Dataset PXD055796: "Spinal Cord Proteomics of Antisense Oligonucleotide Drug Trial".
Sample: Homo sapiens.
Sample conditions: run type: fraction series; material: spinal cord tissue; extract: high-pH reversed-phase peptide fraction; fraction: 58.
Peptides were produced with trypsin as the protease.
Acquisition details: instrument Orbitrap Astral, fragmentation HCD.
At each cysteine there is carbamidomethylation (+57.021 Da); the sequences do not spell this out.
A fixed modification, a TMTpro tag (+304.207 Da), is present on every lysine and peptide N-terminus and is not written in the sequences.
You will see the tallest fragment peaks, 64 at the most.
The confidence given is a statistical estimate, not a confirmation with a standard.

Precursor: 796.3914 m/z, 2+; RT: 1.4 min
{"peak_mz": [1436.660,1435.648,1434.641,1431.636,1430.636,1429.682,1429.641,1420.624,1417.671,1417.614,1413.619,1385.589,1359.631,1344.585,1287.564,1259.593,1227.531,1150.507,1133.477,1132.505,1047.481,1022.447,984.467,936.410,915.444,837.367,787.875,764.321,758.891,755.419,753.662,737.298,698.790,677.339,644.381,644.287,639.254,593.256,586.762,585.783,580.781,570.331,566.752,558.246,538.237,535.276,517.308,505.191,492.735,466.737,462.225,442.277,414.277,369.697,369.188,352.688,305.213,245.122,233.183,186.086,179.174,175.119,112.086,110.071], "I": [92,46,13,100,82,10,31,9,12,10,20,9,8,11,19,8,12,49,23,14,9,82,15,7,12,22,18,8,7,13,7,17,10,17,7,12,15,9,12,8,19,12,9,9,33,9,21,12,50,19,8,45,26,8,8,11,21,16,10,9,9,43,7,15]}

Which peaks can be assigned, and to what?
110.071: Imm-H, 112.086: Imm-R-17, 175.119: y1, 245.122: y2-17, 305.213: whole tag, 414.277: a1, 442.277: b1, 505.191: int CCIA, 517.308: y5, 538.237: b6^2, 566.752: y10-18^2, 570.331: b2, 585.783: b7-18^2, 677.339: y6, 755.419: b4, 787.875: prec-17^2, 837.367: y7, 915.444: b5, 1022.447: y9, 1132.505: y10-18, 1133.477: y10-17, 1150.507: y10, 1259.593: b8, 1417.671: b10

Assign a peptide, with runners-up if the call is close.
HQGQCCIAASR
ID confidence: firm, 99%

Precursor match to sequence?
Against the calculated m/z of 796.3913, the error is +0.2 ppm.

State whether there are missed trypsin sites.
Count: 0.

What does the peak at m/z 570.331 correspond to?
Peak m/z 570.331 -> b2: the first 2 residues (HQ), charge 1+.

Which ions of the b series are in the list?
b1, b2, b4, b5, b6, b8 and b10.